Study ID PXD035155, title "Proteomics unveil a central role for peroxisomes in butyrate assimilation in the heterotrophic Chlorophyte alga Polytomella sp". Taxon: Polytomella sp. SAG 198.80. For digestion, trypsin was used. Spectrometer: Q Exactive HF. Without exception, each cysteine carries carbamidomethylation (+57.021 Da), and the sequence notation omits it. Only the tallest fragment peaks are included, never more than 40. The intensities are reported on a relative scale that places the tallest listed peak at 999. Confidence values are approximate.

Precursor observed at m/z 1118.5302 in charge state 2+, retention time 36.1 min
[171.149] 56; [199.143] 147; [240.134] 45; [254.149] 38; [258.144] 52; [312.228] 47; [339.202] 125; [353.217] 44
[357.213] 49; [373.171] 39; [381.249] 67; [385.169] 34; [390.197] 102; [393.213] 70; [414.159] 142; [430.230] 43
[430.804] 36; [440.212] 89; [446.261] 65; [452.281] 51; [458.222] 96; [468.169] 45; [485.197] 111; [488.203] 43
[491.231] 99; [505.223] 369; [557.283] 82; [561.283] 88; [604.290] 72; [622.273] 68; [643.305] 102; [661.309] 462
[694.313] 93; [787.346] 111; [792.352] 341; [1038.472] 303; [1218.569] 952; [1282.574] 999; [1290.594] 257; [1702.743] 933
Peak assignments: 390.197 y3+, 505.223 y4+, 604.290 y5+, 661.309 y6+, 792.352 y7+, 1282.574 y11+, 199.143 b2+, 312.228 b3+, 258.144 y2-H2O+, 373.171 y3-NH3+, 643.305 y6-H2O+, 1218.569 y11-CH4SO+, 381.249 b4-H2O+, 452.281 b5-H2O+, 171.149 a2+, 414.159 int PSND, 485.197 int PSNDA, 491.231 int PM(ox)FV, 622.273 int PM(ox)FVM
Proposed peptide: VVISAPSNDAPM(ox)FVMGVN(deam)NEK
Match confidence: fairly confident
Theoretical neutral mass: 2235.0552 Da
Precursor mass error: -4.2 ppm
Cleavages seen: 8 of 20
Precursor neutral mass: 2235.046 Da
Residues whose order the peaks leave open: S4-A10, P11-V14, N19-K21